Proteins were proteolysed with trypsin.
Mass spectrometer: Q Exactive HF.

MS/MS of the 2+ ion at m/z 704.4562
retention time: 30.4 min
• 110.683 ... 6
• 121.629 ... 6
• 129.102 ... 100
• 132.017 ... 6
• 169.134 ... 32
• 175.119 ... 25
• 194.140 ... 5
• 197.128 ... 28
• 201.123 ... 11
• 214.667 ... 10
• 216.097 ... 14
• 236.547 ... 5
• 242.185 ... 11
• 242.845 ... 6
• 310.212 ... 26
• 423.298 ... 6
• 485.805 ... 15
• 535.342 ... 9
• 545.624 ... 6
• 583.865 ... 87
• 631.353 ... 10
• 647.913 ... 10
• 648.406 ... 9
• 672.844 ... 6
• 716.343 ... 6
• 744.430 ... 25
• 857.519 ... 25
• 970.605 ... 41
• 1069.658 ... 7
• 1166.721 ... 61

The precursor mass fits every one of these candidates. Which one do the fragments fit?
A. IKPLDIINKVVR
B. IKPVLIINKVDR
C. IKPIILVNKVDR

Best fit: B
Per candidate, the matched b and y ions number 7 for A, 12 for B and 8 for C.

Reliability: secure
Peak assignments: y10²⁺ = 583.865, y10 = 1166.721, y8 = 970.605, int. PV-CO = 169.134, int. PV = 197.128, int. PVL = 310.212, y6 = 744.430, y7 = 857.519, y1 = 175.119, y8²⁺ = 485.805, b2 = 242.185, y11²⁺ = 647.913, y5 = 631.353, y9²⁺ = 535.342, y9 = 1069.658, int. PVLI = 423.298